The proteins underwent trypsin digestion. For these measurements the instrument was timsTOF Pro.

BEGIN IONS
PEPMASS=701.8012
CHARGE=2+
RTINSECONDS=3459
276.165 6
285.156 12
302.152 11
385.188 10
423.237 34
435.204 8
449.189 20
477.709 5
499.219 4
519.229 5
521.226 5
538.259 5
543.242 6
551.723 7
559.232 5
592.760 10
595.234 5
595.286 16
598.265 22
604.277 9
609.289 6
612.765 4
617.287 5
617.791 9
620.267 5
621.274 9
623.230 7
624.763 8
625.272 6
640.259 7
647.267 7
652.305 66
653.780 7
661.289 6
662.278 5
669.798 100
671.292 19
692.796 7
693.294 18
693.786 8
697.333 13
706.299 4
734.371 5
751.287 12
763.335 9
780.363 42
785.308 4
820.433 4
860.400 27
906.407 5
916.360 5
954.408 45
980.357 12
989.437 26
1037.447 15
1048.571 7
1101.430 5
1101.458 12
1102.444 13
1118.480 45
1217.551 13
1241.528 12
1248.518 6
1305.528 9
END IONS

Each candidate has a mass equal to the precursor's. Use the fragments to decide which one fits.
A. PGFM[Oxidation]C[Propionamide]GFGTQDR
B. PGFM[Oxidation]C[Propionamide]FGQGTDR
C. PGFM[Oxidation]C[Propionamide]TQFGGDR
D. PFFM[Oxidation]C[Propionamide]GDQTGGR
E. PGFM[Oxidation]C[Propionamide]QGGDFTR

Candidate E.

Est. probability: 0.99
Peak identities:
- y_2+, 276.165
- b_3+, 302.152
- b_4-CH4SO+, 385.188
- y_3+, 423.237
- b_4+, 449.189
- y_8++, 477.709
- y_4-NH3+, 521.226
- y_4+, 538.259
- b_5-CH4SO+, 559.232
- y_10-CH4SO++, 592.760
- a_5+, 595.234
- y_5+, 595.286
- b_5+, 623.230
- y_10++, 624.763
- y_6+, 652.305
- precursor-CH4SO++, 669.798
- precursor-H2O++, 692.796
- precursor-NH3++, 693.294
- b_6+, 751.287
- y_7-NH3+, 763.335
- y_7+, 780.363
- b_9-CH4SO+, 916.360
- y_8+, 954.408
- b_9+, 980.357
- y_9-CH4SO+, 1037.447
- y_9+, 1101.458
- y_10+, 1248.518
- y_11+, 1305.528